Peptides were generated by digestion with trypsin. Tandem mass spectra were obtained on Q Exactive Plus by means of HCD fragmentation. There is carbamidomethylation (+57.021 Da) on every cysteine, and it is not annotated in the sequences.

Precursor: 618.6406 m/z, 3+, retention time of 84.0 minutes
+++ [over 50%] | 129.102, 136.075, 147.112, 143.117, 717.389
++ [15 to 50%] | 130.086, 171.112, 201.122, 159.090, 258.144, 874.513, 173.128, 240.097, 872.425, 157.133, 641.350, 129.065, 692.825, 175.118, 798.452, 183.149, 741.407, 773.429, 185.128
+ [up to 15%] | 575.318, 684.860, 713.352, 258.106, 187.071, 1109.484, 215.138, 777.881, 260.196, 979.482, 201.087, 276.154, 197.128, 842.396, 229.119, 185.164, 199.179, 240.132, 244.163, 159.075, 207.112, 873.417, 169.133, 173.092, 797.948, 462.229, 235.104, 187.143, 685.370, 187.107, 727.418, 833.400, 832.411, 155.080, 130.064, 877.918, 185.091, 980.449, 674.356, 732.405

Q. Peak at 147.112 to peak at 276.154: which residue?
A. Subtraction gives 129.042, which matches the residue mass of glutamate (E) (129.043).

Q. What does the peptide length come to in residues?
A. Its length is 15 residues.

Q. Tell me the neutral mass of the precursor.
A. In daltons, 1852.900, from (m/z − 1.00728) × 3.

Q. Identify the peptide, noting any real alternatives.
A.
1) VAEGIYYDRPDIWEK - near certain, 99%

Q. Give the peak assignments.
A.
y1: 147.112
y2: 276.154
y3: 462.229
y4: 575.318
y10++: 692.825
y12++: 777.881
y13++: 842.396
y14++: 877.918
b2: 171.112
y1-H2O: 129.102
y1-NH3: 130.086
y2-H2O: 258.144
y13-H2O++: 833.400
a2: 143.117
int AEG-H2O: 240.097
int AEG: 258.106
imm. Y: 136.075
imm. W: 159.090

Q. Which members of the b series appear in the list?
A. b2.

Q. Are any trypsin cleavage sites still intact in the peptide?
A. Count: 0.

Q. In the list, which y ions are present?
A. y1, y2, y3, y4, y10, y12, y13 and y14.